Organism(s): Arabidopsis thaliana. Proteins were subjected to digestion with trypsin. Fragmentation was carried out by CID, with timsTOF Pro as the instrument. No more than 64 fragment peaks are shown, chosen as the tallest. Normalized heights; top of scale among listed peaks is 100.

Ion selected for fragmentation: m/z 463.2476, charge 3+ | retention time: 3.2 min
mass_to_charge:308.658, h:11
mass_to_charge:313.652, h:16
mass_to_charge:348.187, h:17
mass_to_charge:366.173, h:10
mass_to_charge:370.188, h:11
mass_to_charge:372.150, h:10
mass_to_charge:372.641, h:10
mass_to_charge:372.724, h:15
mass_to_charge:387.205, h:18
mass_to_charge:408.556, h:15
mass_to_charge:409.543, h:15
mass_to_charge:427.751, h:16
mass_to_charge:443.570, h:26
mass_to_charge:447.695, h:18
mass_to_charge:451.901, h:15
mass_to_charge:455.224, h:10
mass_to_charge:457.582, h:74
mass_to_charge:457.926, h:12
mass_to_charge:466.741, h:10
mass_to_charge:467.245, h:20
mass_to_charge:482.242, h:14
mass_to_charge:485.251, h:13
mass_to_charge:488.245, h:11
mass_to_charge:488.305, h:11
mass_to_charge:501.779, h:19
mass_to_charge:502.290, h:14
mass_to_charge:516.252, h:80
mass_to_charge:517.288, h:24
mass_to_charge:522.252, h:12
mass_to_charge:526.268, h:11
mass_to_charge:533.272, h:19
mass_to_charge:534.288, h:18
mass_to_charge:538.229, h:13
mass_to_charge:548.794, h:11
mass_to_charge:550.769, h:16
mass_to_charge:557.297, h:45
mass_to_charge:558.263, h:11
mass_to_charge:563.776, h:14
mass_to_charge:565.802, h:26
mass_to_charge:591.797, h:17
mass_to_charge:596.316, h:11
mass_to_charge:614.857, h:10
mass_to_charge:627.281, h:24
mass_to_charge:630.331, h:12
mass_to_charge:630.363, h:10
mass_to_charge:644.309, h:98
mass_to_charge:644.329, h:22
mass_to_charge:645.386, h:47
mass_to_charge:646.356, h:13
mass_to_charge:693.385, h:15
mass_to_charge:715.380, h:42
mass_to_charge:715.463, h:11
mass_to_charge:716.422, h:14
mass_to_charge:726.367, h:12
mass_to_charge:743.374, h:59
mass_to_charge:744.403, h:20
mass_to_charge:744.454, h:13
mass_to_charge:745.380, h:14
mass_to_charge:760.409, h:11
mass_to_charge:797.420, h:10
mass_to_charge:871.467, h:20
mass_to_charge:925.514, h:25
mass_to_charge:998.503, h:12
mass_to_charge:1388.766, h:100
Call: TREEQVKNQQK (98%)
Modified residues: none; Theoretical neutral mass: 1386.7215 Da; Precursor mass error: -0.4 ppm
Peak annotations: {"313.652": "b5-H2O++", "372.724": "y6++", "387.205": "b3+", "457.582": "precursor-NH3+++", "516.252": "b4+", "517.288": "y4+", "557.297": "b9++", "565.802": "y9++", "627.281": "b5-NH3+", "644.309": "b5+", "645.386": "y5+", "715.380": "a6+", "743.374": "b6+", "744.454": "y6+", "871.467": "b7+"}